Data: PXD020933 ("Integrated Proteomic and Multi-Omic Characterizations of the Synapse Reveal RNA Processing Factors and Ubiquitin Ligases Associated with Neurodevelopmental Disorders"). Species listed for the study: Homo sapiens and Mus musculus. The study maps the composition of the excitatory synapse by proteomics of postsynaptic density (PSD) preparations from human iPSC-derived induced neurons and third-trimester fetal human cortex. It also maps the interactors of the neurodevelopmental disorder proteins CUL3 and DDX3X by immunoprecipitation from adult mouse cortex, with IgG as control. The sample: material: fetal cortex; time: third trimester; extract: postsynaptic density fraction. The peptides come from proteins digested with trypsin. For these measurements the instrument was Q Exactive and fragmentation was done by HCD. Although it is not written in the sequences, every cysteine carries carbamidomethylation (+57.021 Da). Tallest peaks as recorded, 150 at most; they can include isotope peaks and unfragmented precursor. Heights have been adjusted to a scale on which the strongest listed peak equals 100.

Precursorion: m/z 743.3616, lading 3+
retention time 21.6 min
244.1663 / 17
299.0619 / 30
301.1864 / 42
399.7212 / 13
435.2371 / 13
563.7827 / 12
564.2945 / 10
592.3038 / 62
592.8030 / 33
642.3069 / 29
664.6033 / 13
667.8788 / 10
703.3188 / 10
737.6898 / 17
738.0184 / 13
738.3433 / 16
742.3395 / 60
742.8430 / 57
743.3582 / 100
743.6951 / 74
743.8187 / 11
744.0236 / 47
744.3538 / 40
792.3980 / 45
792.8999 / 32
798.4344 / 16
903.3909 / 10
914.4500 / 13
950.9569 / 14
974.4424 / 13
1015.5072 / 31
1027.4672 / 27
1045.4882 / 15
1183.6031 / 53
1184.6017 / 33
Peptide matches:
#1 [+27.9949]-KGEGTTTAEAAPATGSKPDEPGK	0.30
#2 something unlisted	0.70
Labelled peaks:
301.1864 y3
592.3038 y12(2+)
592.8030 y12(2+) iso1
642.3069 y6
703.3188 b7
737.6898 p-17(3+)
738.0184 p-17(3+) iso1
743.3582 p(3+)
743.6951 p(3+) iso1
744.0236 p(3+) iso2
744.3538 p(3+) iso3
903.3909 b9
914.4500 y9
974.4424 b10
1015.5072 y10
1027.4672 b11-18
1045.4882 b11
1183.6031 y12
1184.6017 y12 iso1